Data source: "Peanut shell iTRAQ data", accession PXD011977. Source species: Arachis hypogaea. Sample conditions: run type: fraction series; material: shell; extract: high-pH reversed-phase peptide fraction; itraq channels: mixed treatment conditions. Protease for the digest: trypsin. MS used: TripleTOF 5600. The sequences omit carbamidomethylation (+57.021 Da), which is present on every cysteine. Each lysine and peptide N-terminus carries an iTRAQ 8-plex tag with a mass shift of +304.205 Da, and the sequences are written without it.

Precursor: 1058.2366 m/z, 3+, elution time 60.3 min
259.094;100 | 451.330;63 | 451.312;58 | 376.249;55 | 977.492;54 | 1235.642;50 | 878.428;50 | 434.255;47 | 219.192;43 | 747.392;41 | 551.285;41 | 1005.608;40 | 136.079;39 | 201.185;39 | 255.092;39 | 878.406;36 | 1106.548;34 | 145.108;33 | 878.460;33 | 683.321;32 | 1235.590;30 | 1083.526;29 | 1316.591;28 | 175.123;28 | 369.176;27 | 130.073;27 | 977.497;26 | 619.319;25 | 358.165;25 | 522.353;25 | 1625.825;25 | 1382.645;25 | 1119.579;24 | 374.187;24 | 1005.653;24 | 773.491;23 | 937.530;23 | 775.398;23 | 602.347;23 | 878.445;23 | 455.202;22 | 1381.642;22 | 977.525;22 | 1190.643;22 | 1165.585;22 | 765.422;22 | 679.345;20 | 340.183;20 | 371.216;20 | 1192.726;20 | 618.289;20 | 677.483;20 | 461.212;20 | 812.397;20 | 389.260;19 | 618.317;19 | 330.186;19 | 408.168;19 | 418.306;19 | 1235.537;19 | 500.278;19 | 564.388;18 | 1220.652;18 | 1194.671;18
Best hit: EANQMVEEFMLAANVSVAEQILK
Certainty: probable
Formula: C125[13C]14H230N34[15N]2O43S2
Error: +3.5 ppm
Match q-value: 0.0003
Precursor neutral mass: 3171.688 Da
Residues the ladder does not order: A2-Q4, M10-V17, A18-Q20
Ion assignments: 434.255 = b1+, 451.312 = y1+, 564.388 = y2+, 677.483 = y3+, 747.392 = b4+, 878.428 = b5+, 977.497 = b6+, 1005.608 = y6+, 1106.548 = b7+, 1235.590 = b8+, 1382.645 = b9+